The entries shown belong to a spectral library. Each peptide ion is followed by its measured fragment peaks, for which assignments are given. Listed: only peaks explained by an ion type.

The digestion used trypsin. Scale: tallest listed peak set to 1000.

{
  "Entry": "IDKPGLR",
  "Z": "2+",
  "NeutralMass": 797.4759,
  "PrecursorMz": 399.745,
  "peaks": [[127.0864, 21, "int PG-28"], [143.1178, 31, "int GL-28"], [155.0813, 41, "int PG"], [158.0922, 46, "y(1)-17"], [171.1119, 24, "int GL"], [175.1189, 291, "y(1)"], [201.1234, 101, "a(2)"], [221.6418, 51, "y(4)^2"], [229.1170, 42, "b(2)"], [244.1290, 138, "int DK"], [268.1646, 33, "int PGL"], [277.1761, 40, "y(5)-17^2"], [285.6897, 80, "y(5)^2"], [288.2026, 20, "y(2)"], [328.1986, 22, "y(3)-17"], [334.1967, 19, "y(6)-18^2"], [343.2032, 51, "y(6)^2"], [345.2237, 76, "y(3)"], [424.2660, 22, "y(4)-18"], [425.2509, 103, "y(4)-17"], [442.2770, 1000, "y(4)"], [570.3715, 266, "y(5)"], [685.3984, 241, "y(6)"]]
}
Assignment confidence: 0.98

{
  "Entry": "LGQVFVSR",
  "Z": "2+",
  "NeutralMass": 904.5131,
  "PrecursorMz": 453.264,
  "peaks": [[120.0810, 1000, "imm(F)"], [143.1179, 308, "a(2)"], [171.1122, 328, "b(2)"], [175.1193, 833, "y(1)"], [262.1507, 328, "y(2)"], [299.1708, 260, "b(3)"], [361.2182, 240, "y(3)"], [508.2874, 847, "y(4)"], [607.3546, 527, "y(5)"]]
}
Assignment confidence: 0.99

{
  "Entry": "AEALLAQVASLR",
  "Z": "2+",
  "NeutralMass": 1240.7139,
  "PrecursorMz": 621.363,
  "peaks": [[131.0816, 109, "int AS-28"], [141.0659, 126, "int AS-18"], [157.1334, 145, "int AL-28"], [158.0924, 72, "y(1)-17"], [159.0765, 117, "int AS"], [171.1127, 179, "int VA"], [173.0922, 306, "a(2)"], [173.1286, 86, "int SL-28"], [175.1190, 561, "y(1)"], [185.1286, 197, "int AL"], [200.1027, 69, "int AQ"], [201.0871, 947, "b(2)"], [201.1235, 105, "int SL"], [272.1242, 936, "b(3)"], [298.2132, 85, "int ALL"], [314.1703, 76, "int EAL"], [357.2129, 137, "a(4)"], [375.2361, 123, "y(3)"], [385.2077, 212, "b(4)"], [446.2719, 207, "y(4)"], [545.3425, 186, "y(5)"], [656.3741, 67, "y(6)-17"], [673.3996, 386, "y(6)"], [744.4360, 1000, "y(7)"], [857.5204, 723, "y(8)"], [970.6097, 171, "y(9)"], [1041.6404, 199, "y(10)"]]
}
Assignment confidence: 0.99

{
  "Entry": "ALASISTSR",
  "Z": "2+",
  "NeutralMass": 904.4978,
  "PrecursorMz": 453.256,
  "peaks": [[131.0812, 25, "int AS-28"], [141.0656, 28, "int AS-18"], [157.1335, 1000, "a(2)"], [158.0924, 87, "y(1)-17"], [159.0763, 68, "int AS"], [173.1283, 96, "int SI-28"], [175.1189, 406, "y(1)"], [183.1133, 34, "int SI-18"], [185.1284, 576, "b(2)"], [201.1236, 61, "int SI"], [245.1245, 67, "y(2)-17"], [256.1652, 68, "b(3)"], [262.1502, 43, "y(2)"], [325.1855, 57, "b(4)-18"], [343.1977, 31, "b(4)"], [346.1711, 32, "y(3)-17"], [363.1963, 63, "y(3)"], [433.2037, 49, "y(4)-17"], [450.2303, 355, "y(4)"], [563.3141, 157, "y(5)"], [632.3378, 29, "y(6)-18"], [650.3467, 393, "y(6)"], [703.3718, 101, "y(7)-18"], [721.3834, 784, "y(7)"]]
}
Assignment confidence: 0.99